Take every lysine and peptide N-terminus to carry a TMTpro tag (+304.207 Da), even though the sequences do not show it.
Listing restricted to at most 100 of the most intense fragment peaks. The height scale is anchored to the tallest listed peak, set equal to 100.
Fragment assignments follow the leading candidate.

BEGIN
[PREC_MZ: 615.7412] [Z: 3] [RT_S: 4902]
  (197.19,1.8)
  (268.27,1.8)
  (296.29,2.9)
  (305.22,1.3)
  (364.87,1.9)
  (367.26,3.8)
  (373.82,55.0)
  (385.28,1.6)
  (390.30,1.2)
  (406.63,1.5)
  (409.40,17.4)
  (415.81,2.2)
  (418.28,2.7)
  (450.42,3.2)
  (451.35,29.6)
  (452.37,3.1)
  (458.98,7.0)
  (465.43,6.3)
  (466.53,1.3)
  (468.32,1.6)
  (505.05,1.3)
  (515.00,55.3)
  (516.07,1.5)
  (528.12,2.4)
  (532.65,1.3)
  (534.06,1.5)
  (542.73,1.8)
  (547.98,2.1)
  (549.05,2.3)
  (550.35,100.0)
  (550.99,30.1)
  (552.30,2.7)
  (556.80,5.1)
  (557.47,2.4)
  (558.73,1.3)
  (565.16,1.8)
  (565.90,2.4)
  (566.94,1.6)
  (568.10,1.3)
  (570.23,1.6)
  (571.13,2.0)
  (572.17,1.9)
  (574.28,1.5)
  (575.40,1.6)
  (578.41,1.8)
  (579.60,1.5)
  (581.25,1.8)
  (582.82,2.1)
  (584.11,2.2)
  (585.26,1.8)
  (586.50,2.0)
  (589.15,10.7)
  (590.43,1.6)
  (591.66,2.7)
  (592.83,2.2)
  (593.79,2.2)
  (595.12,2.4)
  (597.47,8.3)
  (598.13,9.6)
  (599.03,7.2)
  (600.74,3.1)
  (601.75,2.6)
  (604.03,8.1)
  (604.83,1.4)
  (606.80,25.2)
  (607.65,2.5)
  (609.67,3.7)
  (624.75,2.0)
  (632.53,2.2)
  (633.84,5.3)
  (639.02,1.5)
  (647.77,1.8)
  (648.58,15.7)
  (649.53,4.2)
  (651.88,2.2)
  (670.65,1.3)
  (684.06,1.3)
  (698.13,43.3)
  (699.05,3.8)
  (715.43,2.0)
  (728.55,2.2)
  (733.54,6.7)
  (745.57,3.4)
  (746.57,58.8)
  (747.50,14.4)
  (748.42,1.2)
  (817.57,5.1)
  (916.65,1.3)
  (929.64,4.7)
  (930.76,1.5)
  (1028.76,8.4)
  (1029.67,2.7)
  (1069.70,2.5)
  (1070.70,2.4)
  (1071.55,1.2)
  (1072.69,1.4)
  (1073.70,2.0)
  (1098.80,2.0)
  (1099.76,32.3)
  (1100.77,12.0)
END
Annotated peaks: {"y1+ +K": 451.35, "y4+ +PVV": 746.57, "y4++": 373.82, "y5+ +A": 817.57, "y5++": 409.40, "y6++ +V": 458.98, "b4+": 733.54, "b6+ +PV": 929.64, "b6++": 465.43, "b7+ +V": 1028.76, "b7++": 515.00, "b8+ +A": 1099.76, "b10++ +PV": 648.58, "b11++ +V": 698.13, "y4-H2O+": 728.55, "y2+ or b8++": 550.35, "y1+ isotope": 452.37, "y4+ isotope": 747.50, "b6+ isotope": 930.76, "b7+ isotope": 1029.67, "b8+ isotope": 1100.77}
Suggested sequence: TIITPVVAPVVK (almost certain)
Modified residues: only the fixed ones
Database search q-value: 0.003
Protein match: MIP30038p (Dmel\CG13040, Q9VV32)
Protein positions: 159-170
Measured neutral mass: 1844.202 Da
Residues the ladder does not order: T1-T4, P5-V6, P9-V10

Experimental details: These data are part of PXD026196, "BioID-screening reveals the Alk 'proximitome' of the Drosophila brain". Sample origin: Drosophila melanogaster. The study maps proteins in proximity to the receptor tyrosine kinase Alk in the Drosophila larval brain by in vivo proximity labelling with BirA*, TurboID and miniTurbo fused to endogenous Alk via CRISPR/Cas9 knock-in. Biotinylated proteins were enriched on streptavidin and quantified by multiplexed TMTpro LC-MS/MS against control brains. Experimental condition: material: larval brain; extract: streptavidin pull-down of biotinylated proteins. Proteins were proteolysed with trypsin. Instrument used: Orbitrap Fusion Lumos. Fragmentation used: CID. Expect fragment mass errors of up to 0.5 m/z.